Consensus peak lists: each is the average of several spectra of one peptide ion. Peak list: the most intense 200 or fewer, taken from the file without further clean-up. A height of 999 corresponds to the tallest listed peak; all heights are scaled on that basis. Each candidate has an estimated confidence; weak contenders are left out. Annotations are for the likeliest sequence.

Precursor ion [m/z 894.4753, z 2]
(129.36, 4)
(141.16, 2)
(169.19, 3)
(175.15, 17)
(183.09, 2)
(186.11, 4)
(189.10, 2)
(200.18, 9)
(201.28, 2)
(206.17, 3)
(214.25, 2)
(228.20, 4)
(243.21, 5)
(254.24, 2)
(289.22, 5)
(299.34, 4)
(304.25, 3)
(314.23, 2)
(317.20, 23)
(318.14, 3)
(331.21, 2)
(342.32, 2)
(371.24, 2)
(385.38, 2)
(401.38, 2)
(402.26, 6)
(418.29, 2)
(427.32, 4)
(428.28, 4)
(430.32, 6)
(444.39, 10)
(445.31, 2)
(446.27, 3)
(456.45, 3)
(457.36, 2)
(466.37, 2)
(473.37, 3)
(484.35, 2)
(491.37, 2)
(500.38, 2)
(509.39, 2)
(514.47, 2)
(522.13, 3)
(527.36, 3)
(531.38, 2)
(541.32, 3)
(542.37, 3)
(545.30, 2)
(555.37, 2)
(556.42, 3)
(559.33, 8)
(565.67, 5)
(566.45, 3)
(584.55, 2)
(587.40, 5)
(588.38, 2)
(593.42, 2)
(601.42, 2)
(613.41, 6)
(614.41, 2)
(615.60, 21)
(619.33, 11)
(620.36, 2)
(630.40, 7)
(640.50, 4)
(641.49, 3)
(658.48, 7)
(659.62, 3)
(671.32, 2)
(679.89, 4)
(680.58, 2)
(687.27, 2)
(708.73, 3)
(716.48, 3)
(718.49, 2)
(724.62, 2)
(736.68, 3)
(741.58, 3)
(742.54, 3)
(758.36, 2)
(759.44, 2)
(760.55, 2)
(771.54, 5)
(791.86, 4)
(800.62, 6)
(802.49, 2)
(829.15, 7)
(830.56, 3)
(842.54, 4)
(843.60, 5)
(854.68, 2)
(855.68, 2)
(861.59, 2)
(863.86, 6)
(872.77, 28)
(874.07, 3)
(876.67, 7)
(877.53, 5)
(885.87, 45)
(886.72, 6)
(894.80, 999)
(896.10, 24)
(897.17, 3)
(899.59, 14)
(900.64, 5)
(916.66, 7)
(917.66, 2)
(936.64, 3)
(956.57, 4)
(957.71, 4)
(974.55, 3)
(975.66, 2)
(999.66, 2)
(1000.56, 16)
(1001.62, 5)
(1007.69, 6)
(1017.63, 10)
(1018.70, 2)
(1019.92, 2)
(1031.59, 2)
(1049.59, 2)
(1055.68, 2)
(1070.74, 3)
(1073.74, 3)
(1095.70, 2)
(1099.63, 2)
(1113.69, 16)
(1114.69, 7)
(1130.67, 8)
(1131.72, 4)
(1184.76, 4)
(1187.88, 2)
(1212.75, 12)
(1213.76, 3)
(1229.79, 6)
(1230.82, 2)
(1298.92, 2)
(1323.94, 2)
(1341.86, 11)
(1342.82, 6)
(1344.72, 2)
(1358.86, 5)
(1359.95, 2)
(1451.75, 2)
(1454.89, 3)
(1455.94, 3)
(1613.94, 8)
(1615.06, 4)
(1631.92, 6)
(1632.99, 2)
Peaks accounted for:
y1+	175.15
y2+	331.21
y3+	444.39
y8+	916.66
y9+	1017.63
y9++	509.39
y10+	1130.67
y11+	1229.79
y11++	615.60
y12+	1358.86
y12++	679.89
y14++	800.62
y15++	829.15
b2+	189.10
b3+	317.20
b4+	430.32
b5+	559.33
b6+	658.48
b7+	771.54
b13+	1344.72
b15+	1613.94
y2-NH3+	314.23
y3-NH3+	427.32
y4-H2O+	555.37
y4-NH3+	556.42
y5-NH3+	613.41
y7-NH3+	842.54
y8-NH3+	899.59
y9-H2O+	999.66
y9-NH3+	1000.56
y10-NH3+	1113.69
y11-NH3+	1212.75
y12-NH3+	1341.86
y13-NH3+	1454.89
b3-H2O+	299.34
b5-H2O+	541.32
b6-H2O+	640.50
a3+	289.22
a4+	402.26
a5+	531.38
parent-H2O++	885.87
y3+ 13C	445.31
y5-NH3+ 13C	614.41
b6+ 13C	659.62
y8-NH3+ 13C	900.64
y8+ 13C	917.66
y9-NH3+ 13C	1001.62
y9+ 13C	1018.70
y10-NH3+ 13C	1114.69
y10+ 13C	1131.72
y11-NH3+ 13C	1213.76
y11+ 13C	1230.82
y12-NH3+ 13C	1342.82
y12+ 13C	1359.95
y13-NH3+ 13C	1455.94
b15+ 13C	1615.06
Top candidate: MGQIEVLTGTQGEIRR
Confidence: 0.99
Calculated mass: 1786.9360 Da; Share of listed intensity explained: 22%; Residues the ladder does not order: G9-E13

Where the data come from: Sample species: Zea mays. Acquired with HCD fragmentation. The fragment scans are low resolution (about ±0.5 m/z).